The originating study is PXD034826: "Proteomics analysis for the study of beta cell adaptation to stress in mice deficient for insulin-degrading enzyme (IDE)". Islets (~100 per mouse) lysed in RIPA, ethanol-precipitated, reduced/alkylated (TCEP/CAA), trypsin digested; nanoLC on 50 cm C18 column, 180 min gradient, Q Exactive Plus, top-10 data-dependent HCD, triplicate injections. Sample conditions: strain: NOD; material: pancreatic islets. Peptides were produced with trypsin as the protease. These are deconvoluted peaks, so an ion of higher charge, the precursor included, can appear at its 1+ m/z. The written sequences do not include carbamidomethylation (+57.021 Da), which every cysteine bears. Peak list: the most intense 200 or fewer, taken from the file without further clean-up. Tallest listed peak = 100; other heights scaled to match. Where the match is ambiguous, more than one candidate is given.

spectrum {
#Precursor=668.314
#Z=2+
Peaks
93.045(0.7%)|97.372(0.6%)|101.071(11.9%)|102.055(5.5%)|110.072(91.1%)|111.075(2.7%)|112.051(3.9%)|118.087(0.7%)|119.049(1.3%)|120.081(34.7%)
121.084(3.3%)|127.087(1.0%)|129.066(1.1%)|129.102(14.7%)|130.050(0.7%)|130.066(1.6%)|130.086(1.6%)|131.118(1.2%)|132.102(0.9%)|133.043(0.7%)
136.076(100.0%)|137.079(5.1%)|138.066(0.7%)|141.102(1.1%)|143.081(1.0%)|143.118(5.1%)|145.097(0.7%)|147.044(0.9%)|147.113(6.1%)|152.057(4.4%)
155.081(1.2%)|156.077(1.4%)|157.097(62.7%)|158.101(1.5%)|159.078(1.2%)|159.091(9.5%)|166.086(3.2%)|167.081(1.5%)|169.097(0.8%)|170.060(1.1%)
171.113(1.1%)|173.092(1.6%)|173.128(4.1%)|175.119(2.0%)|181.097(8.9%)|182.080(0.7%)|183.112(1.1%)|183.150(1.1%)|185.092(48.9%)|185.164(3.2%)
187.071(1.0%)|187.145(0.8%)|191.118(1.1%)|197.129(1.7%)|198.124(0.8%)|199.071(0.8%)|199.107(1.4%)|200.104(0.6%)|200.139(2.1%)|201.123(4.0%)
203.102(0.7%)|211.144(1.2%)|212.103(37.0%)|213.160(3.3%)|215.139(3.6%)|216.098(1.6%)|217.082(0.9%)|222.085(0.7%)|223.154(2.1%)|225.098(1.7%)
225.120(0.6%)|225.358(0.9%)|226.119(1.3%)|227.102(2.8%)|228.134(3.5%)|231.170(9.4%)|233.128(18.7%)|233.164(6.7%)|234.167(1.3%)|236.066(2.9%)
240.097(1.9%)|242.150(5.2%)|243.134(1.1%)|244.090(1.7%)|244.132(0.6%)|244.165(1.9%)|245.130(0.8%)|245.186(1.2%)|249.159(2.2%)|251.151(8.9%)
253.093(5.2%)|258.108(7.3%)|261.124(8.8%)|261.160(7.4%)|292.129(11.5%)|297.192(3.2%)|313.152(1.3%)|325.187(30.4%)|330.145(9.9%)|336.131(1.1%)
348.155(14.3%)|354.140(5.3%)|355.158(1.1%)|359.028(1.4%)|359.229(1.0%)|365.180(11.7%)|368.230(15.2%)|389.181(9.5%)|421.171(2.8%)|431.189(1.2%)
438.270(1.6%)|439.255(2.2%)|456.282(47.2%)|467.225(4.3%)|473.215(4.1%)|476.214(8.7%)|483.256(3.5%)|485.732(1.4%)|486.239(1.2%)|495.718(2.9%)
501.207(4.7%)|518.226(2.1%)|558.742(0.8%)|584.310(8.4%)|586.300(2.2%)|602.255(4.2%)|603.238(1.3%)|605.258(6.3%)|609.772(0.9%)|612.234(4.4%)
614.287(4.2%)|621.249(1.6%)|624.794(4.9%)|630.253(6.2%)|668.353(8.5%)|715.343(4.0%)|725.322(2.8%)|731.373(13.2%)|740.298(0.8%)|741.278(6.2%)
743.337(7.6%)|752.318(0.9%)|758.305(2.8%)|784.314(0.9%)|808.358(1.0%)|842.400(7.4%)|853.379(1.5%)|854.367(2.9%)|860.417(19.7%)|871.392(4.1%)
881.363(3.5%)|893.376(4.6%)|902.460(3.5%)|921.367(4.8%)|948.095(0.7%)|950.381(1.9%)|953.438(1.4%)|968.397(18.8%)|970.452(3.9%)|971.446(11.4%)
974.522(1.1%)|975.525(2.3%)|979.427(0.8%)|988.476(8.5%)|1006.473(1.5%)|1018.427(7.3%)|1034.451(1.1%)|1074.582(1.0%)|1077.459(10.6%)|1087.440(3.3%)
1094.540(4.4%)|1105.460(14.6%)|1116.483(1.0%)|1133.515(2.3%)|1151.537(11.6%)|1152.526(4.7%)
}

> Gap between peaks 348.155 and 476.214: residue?
Peak-to-peak difference 128.059; matches glutamine (Q), residue mass 128.059.

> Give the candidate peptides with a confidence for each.
SPYQEFTDHLV
Estimated confidence: 99%

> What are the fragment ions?
136.076  Y immonium
110.072  H immonium
157.097  a2+
185.092  b2+
120.081  F immonium
860.417  y7+
968.397  b8+
233.128  int(PY-CO)
368.230  y3+
1105.460  b9+
348.155  b3+
731.373  y6+
101.071  Q immonium
1151.537  y9+
292.129  int(YQ)
971.446  y8-NH3+
1077.459  a9+
330.145  b3-H2O+
389.181  int(PYQ)
231.170  y2+
251.151  int(HL)
261.124  int(PY)
476.214  b4+
988.476  y8+
584.310  y5+
842.400  y7-H2O+
258.108  int(QE)
605.258  b5+
102.055  E immonium
354.140  int(TDH)
253.093  int(DH)
137.079  Y immonium iso1
624.794  y10++
501.207  int(FTDH)
467.225  int(TDHL)
483.256  y4+
1087.440  b9-H2O+
121.084  F immonium iso1
213.160  y2-H2O+
421.171  int(YQE)
111.075  H immonium iso1
223.154  int(HL-CO)
518.226  int(PYQE)
240.097  int(QE-H2O)
950.381  b8-H2O+
225.098  int(DH-CO)
158.101  a2+ iso1
167.081  b2-H2O+
853.379  b7+
485.732  y8-H2O++
336.131  int(TDH-H2O)
217.082  int(TD)
752.318  b6+
609.772  b10++
199.071  int(TD-H2O)
118.087  y1+

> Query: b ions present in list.
b2, b3, b4, b5, b6, b7, b8, b9 and b10.

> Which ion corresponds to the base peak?
Peak at m/z 136.076, assigned Y immonium: the immonium ion of tyrosine.

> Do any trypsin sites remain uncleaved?
No, none.